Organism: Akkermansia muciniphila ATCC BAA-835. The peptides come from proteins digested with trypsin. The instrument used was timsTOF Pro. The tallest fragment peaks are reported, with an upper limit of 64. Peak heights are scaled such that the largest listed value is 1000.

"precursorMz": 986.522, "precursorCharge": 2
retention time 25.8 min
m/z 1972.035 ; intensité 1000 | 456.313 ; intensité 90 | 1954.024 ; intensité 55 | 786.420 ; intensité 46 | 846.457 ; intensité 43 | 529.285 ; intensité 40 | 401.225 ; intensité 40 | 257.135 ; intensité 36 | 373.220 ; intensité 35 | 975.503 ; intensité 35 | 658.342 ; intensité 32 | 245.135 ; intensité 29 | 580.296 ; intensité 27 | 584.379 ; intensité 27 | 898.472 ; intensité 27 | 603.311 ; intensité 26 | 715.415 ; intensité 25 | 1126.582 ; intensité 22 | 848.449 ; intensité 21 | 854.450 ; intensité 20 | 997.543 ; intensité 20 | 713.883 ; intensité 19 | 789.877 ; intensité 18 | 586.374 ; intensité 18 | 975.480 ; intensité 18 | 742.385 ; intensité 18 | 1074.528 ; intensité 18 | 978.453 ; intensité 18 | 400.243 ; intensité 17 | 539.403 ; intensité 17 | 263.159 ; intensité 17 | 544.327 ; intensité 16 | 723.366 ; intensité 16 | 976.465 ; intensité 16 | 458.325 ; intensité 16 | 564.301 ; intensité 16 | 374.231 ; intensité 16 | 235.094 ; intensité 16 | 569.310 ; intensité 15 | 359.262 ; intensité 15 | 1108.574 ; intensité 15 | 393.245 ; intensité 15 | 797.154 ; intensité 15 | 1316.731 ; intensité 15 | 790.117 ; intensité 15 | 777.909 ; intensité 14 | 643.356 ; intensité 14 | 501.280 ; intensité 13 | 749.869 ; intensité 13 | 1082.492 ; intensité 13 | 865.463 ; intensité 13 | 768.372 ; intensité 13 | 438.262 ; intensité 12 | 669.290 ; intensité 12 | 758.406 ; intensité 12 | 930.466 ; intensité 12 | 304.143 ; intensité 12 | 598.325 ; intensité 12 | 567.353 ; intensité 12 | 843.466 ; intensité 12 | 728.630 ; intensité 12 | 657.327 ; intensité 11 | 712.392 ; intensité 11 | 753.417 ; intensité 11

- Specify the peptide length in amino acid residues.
  17 residues.

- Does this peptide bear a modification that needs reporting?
  Negative.

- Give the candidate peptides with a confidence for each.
  LMGVQQQLVEMMQPIVK (99%)

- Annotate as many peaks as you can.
  b2 (245.135), y3 (359.262), b4 (401.225), y4 (456.313), b5 (529.285), y5-NH3 (567.353), y5 (584.379), b6 (657.327), y12-NH3^2 (713.883), y6 (715.415), b7-NH3 (768.372), y13-NH3^2 (777.909), y13^2 (786.420), y7 (846.457), b8 (898.472), y8 (975.503), b9 (997.543), b10-H2O (1108.574), b10 (1126.582), prec (1972.035)

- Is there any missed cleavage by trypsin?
  Zero missed sites.

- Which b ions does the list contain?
  b2, b4, b5, b6, b8, b9 and b10.